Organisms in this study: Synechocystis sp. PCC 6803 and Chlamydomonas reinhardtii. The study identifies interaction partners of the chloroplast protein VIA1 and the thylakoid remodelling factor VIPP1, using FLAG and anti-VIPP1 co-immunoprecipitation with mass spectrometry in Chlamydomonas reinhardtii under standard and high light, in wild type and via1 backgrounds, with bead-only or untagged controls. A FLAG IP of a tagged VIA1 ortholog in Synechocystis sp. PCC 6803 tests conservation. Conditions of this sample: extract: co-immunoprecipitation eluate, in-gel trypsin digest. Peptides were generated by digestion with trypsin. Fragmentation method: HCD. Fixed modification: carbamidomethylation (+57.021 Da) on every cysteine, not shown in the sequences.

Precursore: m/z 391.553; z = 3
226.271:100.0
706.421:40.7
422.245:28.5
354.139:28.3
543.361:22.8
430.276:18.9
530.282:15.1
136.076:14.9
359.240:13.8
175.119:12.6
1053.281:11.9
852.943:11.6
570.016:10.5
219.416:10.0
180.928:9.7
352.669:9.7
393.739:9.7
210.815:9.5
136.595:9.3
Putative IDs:
1. LSEHYLALAR (confidence 99%)
Mods: none; Chemical formula: C53H85N15O15; Calculated mass: 1171.6350 Da; Explained intensity: 50%; Cleavages seen: 7 of 9; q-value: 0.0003; Source protein: 26S proteasome non-ATPase regulatory subunit 2 homolog (CHLRE_16g676197v5, A0A2K3CVU3); Species: Chlamydomonas reinhardtii; Neutral mass: 1171.637 Da
Fragment ions: 706.421: y6, 422.245: y7 2+, 354.139: int(SEH), 543.361: y5, 430.276: y4, 530.282: y9 2+, 136.076: imm Y, 359.240: y3, 175.119: y1